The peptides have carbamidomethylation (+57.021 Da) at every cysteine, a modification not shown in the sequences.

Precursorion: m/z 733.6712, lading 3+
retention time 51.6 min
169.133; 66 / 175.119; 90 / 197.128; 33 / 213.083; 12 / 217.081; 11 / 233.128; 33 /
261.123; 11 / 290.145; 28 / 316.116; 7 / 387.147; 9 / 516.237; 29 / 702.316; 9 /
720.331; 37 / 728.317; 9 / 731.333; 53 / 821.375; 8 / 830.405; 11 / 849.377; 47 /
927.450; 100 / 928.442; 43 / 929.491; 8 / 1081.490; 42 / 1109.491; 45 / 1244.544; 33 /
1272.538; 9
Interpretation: FATREDEPYYPVNTPEDR - almost certain
Modified residues: none
Molecular formula: C97H139N25O34
Theoretical neutral mass: 2197.9916 Da
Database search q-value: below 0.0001
Interpreted peaks: y1 at 175.119 | y2 at 290.145 | y4 at 516.237 | y6 at 731.333 | y7 at 830.405 | y8 at 927.450 | b6 at 720.331 | b7 at 849.377 | b9 at 1109.491 | b10 at 1272.538 | b6-H2O at 702.316 | a7 at 821.375 | a9 at 1081.490 | internal PV-CO at 169.133 | internal PV at 197.128 | internal PY-CO at 233.128 | internal PY at 261.123

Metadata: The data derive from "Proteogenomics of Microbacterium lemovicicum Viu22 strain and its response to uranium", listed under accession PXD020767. Sample from Microbacterium sp. LEw-1055. Sample conditions: strain: Viu22. Proteolytic enzyme: trypsin. Instrument | Q Exactive HF.